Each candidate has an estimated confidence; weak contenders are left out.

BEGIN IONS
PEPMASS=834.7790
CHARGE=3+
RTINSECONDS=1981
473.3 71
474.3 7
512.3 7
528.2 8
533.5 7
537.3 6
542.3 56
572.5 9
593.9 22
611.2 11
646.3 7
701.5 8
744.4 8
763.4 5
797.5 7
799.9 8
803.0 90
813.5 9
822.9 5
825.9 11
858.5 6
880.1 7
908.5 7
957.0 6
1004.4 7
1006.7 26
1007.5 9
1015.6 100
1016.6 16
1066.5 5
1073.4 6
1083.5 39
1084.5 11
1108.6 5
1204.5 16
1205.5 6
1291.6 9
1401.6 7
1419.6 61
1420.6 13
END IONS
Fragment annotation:
473.3,y2
474.3,y2 M+1
542.3,y8++
593.9,b9-H2O++
646.3,b10++
744.4,y5
822.9,b13++
858.5,y6
880.1,b14++
908.5,b15++
957.0,b16-H2O++
1004.4,b7
1006.7,b17-H2O++
1015.6,b17++
1066.5,y8-NH3
1073.4,b8-H2O
1083.5,y8
1084.5,y8 M+1
1204.5,b9
1205.5,b9 M+1
1291.6,b10
1401.6,b11-H2O
1419.6,b11
1420.6,b11 M+1
Match: (tmt)-LQETSDTSLSQPQNGDVPK(tmt), probability 99%
Formula: C100[13C]8H178N26[15N]2O39
Theoretical neutral mass: 2501.3015 Da
Precursor mass error: +5.5 ppm
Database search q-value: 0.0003
Source protein: ATP-dependent RNA helicase DDX18 (Ddx18, Q8K363)
Protein positions: 27-45
Neutral mass: 2501.315 Da

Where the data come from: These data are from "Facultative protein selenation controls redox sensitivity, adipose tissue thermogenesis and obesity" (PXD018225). The sample was taken from Mus musculus. Digestion protease: trypsin. Mass spectrometer LTQ Orbitrap Velos, fragmentation CID. Fragment m/z values are accurate only to about 0.5.